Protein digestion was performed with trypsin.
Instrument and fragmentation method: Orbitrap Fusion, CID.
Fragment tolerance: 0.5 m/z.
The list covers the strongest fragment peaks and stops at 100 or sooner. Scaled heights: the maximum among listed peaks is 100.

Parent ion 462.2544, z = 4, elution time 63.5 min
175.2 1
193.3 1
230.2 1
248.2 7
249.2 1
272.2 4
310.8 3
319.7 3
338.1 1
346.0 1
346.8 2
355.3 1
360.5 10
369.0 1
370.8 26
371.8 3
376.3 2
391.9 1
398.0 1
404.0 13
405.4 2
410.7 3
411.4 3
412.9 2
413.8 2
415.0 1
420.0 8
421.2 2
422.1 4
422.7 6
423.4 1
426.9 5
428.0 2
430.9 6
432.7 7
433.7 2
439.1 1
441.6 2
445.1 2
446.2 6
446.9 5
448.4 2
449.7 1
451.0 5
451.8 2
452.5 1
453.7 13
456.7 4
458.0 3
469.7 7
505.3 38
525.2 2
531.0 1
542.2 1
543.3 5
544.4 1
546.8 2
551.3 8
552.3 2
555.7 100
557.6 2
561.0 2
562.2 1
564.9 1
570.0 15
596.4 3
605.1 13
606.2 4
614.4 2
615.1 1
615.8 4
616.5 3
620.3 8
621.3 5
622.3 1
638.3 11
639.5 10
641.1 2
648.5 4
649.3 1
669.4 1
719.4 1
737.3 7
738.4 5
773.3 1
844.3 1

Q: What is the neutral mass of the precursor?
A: 1844.988 Da = 4 × (m/z − 1.00728).

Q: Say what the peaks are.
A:
m/z 370.8: y9³⁺
m/z 551.3: b3
m/z 552.3: b3+i
m/z 555.7: y9²⁺
m/z 605.1: y10²⁺
m/z 620.3: b4-H2O
m/z 638.3: b4 or b10²⁺
m/z 639.5: y11-H2O²⁺
m/z 648.5: y11²⁺
m/z 737.3: b5

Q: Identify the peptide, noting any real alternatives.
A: (tmt)-SSFSVTAIRPHQMR, probability 0.95